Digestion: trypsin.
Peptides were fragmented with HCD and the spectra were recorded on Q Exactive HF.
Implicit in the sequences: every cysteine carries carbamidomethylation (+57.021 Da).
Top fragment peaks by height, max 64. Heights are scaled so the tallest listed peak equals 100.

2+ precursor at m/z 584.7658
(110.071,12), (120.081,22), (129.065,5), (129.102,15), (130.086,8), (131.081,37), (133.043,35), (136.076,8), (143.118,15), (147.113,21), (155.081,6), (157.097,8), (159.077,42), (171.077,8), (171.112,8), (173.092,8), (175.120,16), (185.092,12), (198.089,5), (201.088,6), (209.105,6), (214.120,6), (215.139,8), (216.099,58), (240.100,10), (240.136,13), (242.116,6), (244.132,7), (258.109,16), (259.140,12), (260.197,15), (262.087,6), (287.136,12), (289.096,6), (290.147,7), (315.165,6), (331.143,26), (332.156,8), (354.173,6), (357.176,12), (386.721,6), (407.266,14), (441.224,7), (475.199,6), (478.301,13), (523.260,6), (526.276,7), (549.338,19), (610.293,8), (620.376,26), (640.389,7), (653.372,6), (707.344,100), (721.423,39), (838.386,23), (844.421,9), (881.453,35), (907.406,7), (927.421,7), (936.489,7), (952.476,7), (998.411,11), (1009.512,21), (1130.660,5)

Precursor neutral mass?
First m/z − 1.00728, then × 2: 1167.517 Da.

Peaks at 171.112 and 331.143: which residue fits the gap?
With a residue mass of 160.031, cysteine (C) with carbamidomethylation matches the gap of 160.031.

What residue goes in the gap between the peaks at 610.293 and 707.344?
The residue mass of proline (P) is 97.053, which matches the gap of 97.051.

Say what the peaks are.
175.120 is y1 | 523.260 is y5 | 610.293 is y6 | 707.344 is y7 | 354.173 is y7^2+ | 838.386 is y8 | 998.411 is y9 | 171.112 is b2 | 331.143 is b3 | 143.118 is a2 | 120.081 is immonium F | 133.043 is immonium C(cam)

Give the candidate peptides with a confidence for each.
1) GLCMPSGGFSR, probability 99%